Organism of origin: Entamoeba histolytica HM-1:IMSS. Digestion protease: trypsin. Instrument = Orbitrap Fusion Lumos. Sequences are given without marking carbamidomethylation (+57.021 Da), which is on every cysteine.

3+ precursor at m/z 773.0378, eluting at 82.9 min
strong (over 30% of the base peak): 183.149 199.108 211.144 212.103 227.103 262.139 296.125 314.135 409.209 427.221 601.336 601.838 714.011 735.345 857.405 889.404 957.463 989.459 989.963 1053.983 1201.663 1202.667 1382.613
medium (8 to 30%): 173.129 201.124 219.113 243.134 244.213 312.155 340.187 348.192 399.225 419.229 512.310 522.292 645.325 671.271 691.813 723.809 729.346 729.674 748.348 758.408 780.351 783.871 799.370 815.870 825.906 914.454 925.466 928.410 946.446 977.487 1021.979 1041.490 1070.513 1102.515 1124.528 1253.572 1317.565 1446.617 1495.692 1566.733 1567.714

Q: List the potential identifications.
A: LPESIFAIEEM(ox)LEKM(ox)DFDK (confidence 99%)

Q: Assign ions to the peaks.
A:
ion	m/z
a2	183.15
b2	211.14
y2	262.14
int(PES-H2O)	296.13
int(PES)	314.14
b3	340.19
int(SIF)	348.19
a4	399.23
y3	409.21
int(SIFA)	419.23
b4	427.22
b5-H2O	522.29
int(PESIFA)	645.33
y5	671.27
y11-CH4SO 2+	691.81
y11 2+	723.81
y18 3+	735.35
y12-CH4SO 2+	748.35
b7	758.41
y12 2+	780.35
y13-CH4SO 2+	783.87
y6	799.37
y13 2+	815.87
y14-CH4SO 2+	857.41
y14 2+	889.40
y7	928.41
b16-NH3 2+	946.45
y16-CH4SO 2+	957.46
y16 2+	989.46
y16 2+ M+1	989.96
y17-CH4SO 2+	1021.98
y8	1041.49
y17 2+	1053.98
y18-CH4SO 2+	1070.51
y18 2+	1102.52
y9-CH4SO	1124.53
y10-CH4SO	1253.57
y10	1317.57
y11-CH4SO	1382.61
y11	1446.62
y12-CH4SO	1495.69
y13-CH4SO	1566.73